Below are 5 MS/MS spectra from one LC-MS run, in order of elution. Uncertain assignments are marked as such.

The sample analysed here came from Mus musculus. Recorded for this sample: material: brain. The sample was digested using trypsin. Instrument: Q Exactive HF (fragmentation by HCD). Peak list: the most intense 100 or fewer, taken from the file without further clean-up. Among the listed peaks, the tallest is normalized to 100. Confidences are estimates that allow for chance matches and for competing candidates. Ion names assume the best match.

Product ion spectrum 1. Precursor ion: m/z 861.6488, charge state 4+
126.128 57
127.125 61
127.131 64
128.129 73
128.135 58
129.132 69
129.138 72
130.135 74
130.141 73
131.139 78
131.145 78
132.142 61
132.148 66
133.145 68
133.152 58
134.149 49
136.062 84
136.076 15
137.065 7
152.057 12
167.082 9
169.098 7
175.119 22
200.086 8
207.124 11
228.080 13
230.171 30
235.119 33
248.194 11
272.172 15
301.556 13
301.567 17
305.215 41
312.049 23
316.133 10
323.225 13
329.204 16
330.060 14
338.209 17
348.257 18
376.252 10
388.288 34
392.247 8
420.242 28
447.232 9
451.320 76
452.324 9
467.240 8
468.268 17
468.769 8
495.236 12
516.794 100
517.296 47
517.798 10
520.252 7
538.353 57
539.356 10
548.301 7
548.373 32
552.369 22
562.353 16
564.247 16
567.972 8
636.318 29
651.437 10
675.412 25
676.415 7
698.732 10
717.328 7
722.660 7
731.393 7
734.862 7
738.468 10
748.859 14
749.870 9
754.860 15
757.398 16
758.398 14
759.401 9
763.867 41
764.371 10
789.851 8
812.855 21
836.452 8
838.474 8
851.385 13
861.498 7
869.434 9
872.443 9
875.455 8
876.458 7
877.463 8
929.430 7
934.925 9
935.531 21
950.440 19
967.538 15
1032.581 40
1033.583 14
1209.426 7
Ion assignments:
126.13: tag reporter
127.13: tag reporter
127.13: tag reporter
128.13: tag reporter
128.14: tag reporter
129.13: tag reporter
129.14: tag reporter
130.14: tag reporter
130.14: tag reporter
131.14: tag reporter
131.15: tag reporter
132.14: tag reporter
132.15: tag reporter
133.15: tag reporter
133.15: tag reporter
134.15: tag reporter
136.08: imm. Y
305.22: intact tag
329.20: y3-H2O(2+)
338.21: y3(2+)
392.25: a1
420.24: b1
451.32: y1
452.32: y1 13C
468.27: y5(2+)
468.77: y5(2+) 13C
495.24: internal PPYH
516.79: y6(2+)
517.30: y6(2+) 13C
517.80: y6(2+) 13C2
538.35: y2
539.36: y2 13C
636.32: b3
675.41: y3
676.42: y3 13C
717.33: b11-H3PO4(2+)
838.47: y4
935.53: y5
950.44: b7-H3PO4
1032.58: y6
1033.58: y6 13C
Top candidate: (tmtpro)-DTDSTGS(ph)PDRDGM(ox)QPSPHEPPYHSK(tmtpro) as its M+1 isotope
Chance of being right: 50%
Alternatives: (tmtpro)-DTDS(ph)TGSPDRDGM(ox)QPSPHEPPYHSK(tmtpro) as its M+1 isotope (20%); (tmtpro)-DTDST(ph)GSPDRDGM(ox)QPSPHEPPYHSK(tmtpro) as its M+1 isotope (10%)
Localization is not certain.

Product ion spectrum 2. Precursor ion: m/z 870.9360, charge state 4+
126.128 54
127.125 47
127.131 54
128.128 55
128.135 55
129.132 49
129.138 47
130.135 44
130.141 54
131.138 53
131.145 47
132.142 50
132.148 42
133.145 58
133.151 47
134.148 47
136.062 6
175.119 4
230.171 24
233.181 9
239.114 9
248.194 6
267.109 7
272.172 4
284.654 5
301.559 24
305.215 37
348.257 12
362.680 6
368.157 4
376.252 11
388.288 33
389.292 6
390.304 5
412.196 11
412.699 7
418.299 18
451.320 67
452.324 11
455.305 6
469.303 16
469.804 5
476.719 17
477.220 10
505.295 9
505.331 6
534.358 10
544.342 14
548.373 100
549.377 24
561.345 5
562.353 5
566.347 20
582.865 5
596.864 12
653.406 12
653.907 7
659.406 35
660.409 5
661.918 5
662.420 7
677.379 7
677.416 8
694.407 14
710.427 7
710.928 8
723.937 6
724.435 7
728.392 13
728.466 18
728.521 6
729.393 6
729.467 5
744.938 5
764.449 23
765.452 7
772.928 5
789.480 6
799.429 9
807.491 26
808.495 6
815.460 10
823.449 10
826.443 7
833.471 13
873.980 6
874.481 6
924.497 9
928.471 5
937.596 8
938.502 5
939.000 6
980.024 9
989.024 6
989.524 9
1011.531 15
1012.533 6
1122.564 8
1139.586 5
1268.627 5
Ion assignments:
126.13: tag reporter
127.13: tag reporter
127.13: tag reporter
128.13: tag reporter
128.14: tag reporter
129.13: tag reporter
129.14: tag reporter
130.14: tag reporter
130.14: tag reporter
131.14: tag reporter
131.15: tag reporter
132.14: tag reporter
132.15: tag reporter
133.15: tag reporter
133.15: tag reporter
134.15: tag reporter
305.22: intact tag
348.26: a1
368.16: internal ETH
376.25: b1
451.32: y1
452.32: y1 13C
469.30: b3(2+)
469.80: b3(2+) 13C
505.30: b2
561.35: b5(2+)
566.35: y2
596.86: b6(2+)
653.41: b7(2+)
653.91: b7(2+) 13C
659.41: internal EK(tmtpro)P
660.41: internal EK(tmtpro)P 13C
677.38: y3-NH3
694.41: y3
710.43: b8(2+)
710.93: b8(2+) 13C
744.94: b9-H3PO4(2+)
823.45: y4
873.98: b11-H3PO4(2+)
874.48: b11-H3PO4(2+) 13C
924.50: y5
937.60: b3
938.50: b12-H3PO4(2+)
939.00: b12-H3PO4(2+) 13C
989.02: b13-H3PO4(2+)
989.52: b13-H3PO4(2+) 13C
1011.53: y6
1012.53: y6 13C
1122.56: y7-NH3
1139.59: y7
1268.63: y8
Top candidate: (tmtpro)-AEK(tmtpro)PSALNS(ph)EEETHEQSTEQDK(tmtpro) as its M+1 isotope
Chance of being right: 99%
Modified residues: a TMTpro tag on the N-terminus, a TMTpro tag on K3, phosphorylation on S9 and a TMTpro tag on K22 | Elemental formula: C124[13C]21H235N32[15N]6O57P | Bonds covered: 15 of 21 | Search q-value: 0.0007

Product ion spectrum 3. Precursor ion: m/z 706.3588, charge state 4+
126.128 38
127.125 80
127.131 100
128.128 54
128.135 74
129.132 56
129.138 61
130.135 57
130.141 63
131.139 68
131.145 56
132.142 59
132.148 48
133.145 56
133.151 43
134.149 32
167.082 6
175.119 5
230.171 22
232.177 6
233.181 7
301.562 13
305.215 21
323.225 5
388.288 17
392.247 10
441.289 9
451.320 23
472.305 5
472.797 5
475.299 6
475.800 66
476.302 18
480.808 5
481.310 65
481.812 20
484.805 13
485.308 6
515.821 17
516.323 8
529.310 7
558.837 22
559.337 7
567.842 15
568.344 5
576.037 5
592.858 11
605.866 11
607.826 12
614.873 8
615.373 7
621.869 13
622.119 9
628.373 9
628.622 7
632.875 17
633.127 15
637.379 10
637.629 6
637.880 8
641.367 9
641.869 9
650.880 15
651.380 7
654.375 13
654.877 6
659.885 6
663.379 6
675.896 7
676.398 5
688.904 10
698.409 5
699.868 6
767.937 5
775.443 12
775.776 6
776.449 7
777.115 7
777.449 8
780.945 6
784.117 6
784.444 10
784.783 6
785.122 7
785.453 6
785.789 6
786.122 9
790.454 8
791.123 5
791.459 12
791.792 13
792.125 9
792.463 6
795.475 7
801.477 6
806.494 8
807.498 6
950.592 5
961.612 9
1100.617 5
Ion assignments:
126.13: tag reporter
127.13: tag reporter
127.13: tag reporter
128.13: tag reporter
128.14: tag reporter
129.13: tag reporter
129.14: tag reporter
130.14: tag reporter
130.14: tag reporter
131.14: tag reporter
131.15: tag reporter
132.14: tag reporter
132.15: tag reporter
133.15: tag reporter
133.15: tag reporter
134.15: tag reporter
305.22: intact tag
392.25: b1
441.29: b3(2+)
451.32: y1
472.31: y6-H2O(2+)
472.80: y6-NH3(2+)
475.80: b4-H3PO4(2+)
476.30: b4-H3PO4(2+) 13C
481.31: y6(2+)
481.81: y6(2+) 13C
515.82: y7-H3PO4(2+)
516.32: y7-H3PO4(2+) 13C
607.83: b6-H3PO4(2+)
614.87: y9-H3PO4(2+)
615.37: y9-H3PO4(2+) 13C
699.87: b8-H3PO4(2+)
950.59: b4-H3PO4
961.61: y6
Top candidate: (tmtpro)-SGK(tmtpro)S(ph)PS(ph)PSPTS(ph)PGSLRK(tmtpro)
Chance of being right: 35%
Alternatives: (tmtpro)-SGK(tmtpro)S(ph)PSPS(ph)PTS(ph)PGSLRK(tmtpro) (35%); (tmtpro)-SGK(tmtpro)SPS(ph)PS(ph)PTS(ph)PGSLRK(tmtpro) (25%)
Localization is not certain.

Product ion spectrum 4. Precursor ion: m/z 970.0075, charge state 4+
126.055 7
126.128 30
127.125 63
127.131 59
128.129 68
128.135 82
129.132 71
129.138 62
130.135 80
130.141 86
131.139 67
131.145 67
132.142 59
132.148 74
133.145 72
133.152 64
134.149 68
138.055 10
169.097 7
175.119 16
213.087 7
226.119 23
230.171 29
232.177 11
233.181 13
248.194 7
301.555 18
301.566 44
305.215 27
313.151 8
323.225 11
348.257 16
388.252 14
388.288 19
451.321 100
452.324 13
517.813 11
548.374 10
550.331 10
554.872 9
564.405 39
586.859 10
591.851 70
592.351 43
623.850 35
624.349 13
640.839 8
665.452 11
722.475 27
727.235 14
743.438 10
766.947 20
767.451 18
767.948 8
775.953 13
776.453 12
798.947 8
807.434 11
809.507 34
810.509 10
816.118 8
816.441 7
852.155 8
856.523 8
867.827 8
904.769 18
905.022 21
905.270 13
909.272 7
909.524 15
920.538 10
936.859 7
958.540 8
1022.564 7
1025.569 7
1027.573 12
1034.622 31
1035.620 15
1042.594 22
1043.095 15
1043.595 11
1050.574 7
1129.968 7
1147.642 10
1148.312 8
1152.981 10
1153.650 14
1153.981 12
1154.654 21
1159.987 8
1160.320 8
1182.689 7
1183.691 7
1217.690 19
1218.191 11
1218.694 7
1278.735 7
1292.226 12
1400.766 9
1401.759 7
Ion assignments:
126.13: tag reporter
127.13: tag reporter
127.13: tag reporter
128.13: tag reporter
128.14: tag reporter
129.13: tag reporter
129.14: tag reporter
130.14: tag reporter
130.14: tag reporter
131.14: tag reporter
131.15: tag reporter
132.14: tag reporter
132.15: tag reporter
133.15: tag reporter
133.15: tag reporter
134.15: tag reporter
305.22: intact tag
313.15: internal PQS
451.32: y1
452.32: y1 13C
517.81: y7(2+)
564.41: y2
623.85: b8-H3PO4(2+)
624.35: b8-H3PO4(2+) 13C
665.45: y3
722.48: y4
743.44: b4-CH4SO
807.43: b4
809.51: y5
810.51: y5 13C
856.52: b5-CH4SO
920.54: y6-NH3
1034.62: y7
1035.62: y7 13C
1042.59: y16(2+)
1043.10: y16(2+) 13C
1043.60: y16(2+) 13C2
1217.69: y20-H3PO4(2+)
1218.19: y20-H3PO4(2+) 13C
1218.69: y20-H3PO4(2+) 13C2
Top candidate: (tmtpro)-M(ox)NQLLSRT(ph)PALS(ph)PQRPLTTQQPQSGTLK(tmtpro) as its M+1 isotope
Chance of being right: 70%
Alternatives: (tmtpro)-M(ox)NQLLS(ph)RTPALS(ph)PQRPLTTQQPQSGTLK(tmtpro) as its M+1 isotope (15%)
Localization is not certain.

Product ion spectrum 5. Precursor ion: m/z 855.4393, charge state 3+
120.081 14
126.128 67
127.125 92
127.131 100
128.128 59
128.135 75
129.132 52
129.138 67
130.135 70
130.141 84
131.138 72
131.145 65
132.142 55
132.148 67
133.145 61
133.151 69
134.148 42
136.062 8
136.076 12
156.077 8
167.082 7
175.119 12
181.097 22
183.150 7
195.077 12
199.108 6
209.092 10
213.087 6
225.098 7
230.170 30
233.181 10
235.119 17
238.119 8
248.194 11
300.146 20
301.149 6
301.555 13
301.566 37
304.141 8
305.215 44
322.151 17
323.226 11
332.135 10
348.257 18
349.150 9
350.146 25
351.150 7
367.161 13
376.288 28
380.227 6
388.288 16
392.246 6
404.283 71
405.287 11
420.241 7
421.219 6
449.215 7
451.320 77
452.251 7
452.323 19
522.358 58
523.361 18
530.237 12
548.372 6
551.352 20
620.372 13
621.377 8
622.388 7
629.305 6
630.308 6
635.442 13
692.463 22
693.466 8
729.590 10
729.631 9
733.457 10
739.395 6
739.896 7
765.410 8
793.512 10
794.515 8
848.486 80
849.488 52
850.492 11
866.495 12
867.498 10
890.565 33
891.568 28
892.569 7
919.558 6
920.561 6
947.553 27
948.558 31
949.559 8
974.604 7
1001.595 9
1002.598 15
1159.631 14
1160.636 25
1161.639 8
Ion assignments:
120.08: imm. F
126.13: tag reporter
127.13: tag reporter
127.13: tag reporter
128.13: tag reporter
128.14: tag reporter
129.13: tag reporter
129.14: tag reporter
130.14: tag reporter
130.14: tag reporter
131.14: tag reporter
131.15: tag reporter
132.14: tag reporter
132.15: tag reporter
133.15: tag reporter
133.15: tag reporter
134.15: tag reporter
305.22: intact tag
350.15: internal PDH
351.15: internal PDH 13C
376.29: a1
404.28: b1
405.29: b1 13C
449.22: internal VPDH
451.32: y1
452.32: y1 13C
522.36: y2
523.36: y2 13C
551.35: b2
620.37: b3-H3PO4
621.38: b3-H3PO4 13C
635.44: y3
692.46: y4
693.47: y4 13C
733.46: b4-H3PO4
793.51: y5
794.52: y5 13C
848.49: b5-H3PO4
849.49: b5-H3PO4 13C
850.49: b5-H3PO4 13C2
890.57: y6
891.57: y6 13C
892.57: y6 13C2
947.55: b6-H3PO4
948.56: b6-H3PO4 13C
949.56: b6-H3PO4 13C2
1159.63: b8-H3PO4
1160.64: b8-H3PO4 13C
1161.64: b8-H3PO4 13C2
Top candidate: (tmtpro)-VFS(ph)LDVPDHPT(ph)PTGLAK(tmtpro) as its M+2 isotope
Chance of being right: 99%
Modified residues: a TMTpro tag on the N-terminus, phosphorylation on S3, phosphorylation on T11 and a TMTpro tag on K17 | Elemental formula: C98[13C]14H180N22[15N]4O37P2 | Bonds covered: 8 of 16 | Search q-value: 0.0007